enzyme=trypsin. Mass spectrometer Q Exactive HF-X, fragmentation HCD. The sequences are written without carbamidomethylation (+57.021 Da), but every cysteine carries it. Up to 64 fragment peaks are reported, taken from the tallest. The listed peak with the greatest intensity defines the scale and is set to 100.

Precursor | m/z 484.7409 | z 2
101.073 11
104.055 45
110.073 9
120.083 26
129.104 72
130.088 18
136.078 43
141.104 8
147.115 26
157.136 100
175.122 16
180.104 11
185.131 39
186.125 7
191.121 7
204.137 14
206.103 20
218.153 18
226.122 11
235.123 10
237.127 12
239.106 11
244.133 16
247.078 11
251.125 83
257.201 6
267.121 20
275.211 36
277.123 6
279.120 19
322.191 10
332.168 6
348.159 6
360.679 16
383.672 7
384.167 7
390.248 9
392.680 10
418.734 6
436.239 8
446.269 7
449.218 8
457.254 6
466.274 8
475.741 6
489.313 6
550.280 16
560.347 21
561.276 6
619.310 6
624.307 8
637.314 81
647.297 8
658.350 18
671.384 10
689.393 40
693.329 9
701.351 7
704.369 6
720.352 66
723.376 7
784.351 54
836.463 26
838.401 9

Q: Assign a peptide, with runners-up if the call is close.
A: ALM(+15.99)SNNFR
How sure: 99%

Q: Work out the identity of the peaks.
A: 175.122 is y1; 322.191 is y2; 436.239 is y3; 550.280 is y4; 637.314 is y5; 784.351 is y6; 392.680 is y6^2+; 449.218 is y7^2+; 185.131 is b2; 332.168 is b3; 720.352 is y6-64; 360.679 is y6-64^2+; 383.672 is y6-18^2+; 384.167 is y6-17^2+; 157.136 is a2; 475.741 is precursor-18^2+; 104.055 is imm M; 120.083 is imm F
Another precursor seems to contribute: MFEAVDKK [z=2] - 147.115 is y1; 275.211 is y2; 279.120 is b2; 489.313 is y4; 560.347 is y5; 689.393 is y6; 836.463 is y7